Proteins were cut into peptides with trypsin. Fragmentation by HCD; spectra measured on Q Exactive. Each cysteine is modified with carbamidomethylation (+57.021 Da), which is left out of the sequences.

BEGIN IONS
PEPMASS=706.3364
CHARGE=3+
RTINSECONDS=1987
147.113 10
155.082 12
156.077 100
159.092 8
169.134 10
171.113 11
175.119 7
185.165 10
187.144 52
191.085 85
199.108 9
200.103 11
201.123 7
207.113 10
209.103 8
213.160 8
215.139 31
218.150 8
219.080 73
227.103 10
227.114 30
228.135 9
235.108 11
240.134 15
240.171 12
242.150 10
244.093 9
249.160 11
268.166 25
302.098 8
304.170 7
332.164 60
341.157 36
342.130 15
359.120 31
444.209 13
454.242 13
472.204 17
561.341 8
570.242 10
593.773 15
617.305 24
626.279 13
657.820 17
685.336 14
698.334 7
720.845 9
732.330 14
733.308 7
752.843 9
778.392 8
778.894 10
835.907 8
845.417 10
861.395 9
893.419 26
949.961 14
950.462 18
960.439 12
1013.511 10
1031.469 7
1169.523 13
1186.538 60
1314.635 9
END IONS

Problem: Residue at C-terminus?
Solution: Histidine, i.e. H.

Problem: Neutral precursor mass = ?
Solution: 2115.987 Da, where the mass equals 3 times (m/z − 1.00728).

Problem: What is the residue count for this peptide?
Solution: 19 amino acid residues.

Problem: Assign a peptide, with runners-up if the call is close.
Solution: M[Oxidation]AIDDAGIKPEDIDYINAH
Certainty: 0.99
Alternative assignments: none

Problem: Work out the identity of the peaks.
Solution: b2-64 = 155.082 | y1 = 156.077 | internal-GI = 171.113 | a2 = 191.085 | internal-PE-28 = 199.108 | y2-18 = 209.103 | b2 = 219.080 | internal-PE = 227.103 | y2 = 227.114 | internal-IN = 228.135 | internal-AGI = 242.150 | internal-DAG = 244.093 | b3-64 = 268.166 | internal-DDA = 302.098 | a3 = 304.170 | b3 = 332.164 | y3 = 341.157 | internal-PED = 342.130 | internal-DDAG = 359.120 | y4 = 454.242 | internal-PEDID = 570.242 | y10^2 = 593.773 | y5 = 617.305 | b7-64 = 626.279 | y11^2 = 657.820 | y6 = 732.330 | internal-PEDIDY = 733.308 | y14^2 = 778.392 | y14^2 13C = 778.894 | y15^2 = 835.907 | y7 = 845.417 | y16^2 = 893.419 | y17^2 = 949.961 | y17^2 13C = 950.462 | y8 = 960.439 | y10-17 = 1169.523 | y10 = 1186.538 | y11 = 1314.635

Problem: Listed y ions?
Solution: y1, y2, y3, y4, y5, y6, y7, y8, y10, y11, y14, y15, y16 and y17.

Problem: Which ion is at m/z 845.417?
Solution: m/z 845.417 is y7: the last 7 residues (IDYINAH), charge 1+.

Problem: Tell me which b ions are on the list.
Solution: b2 and b3.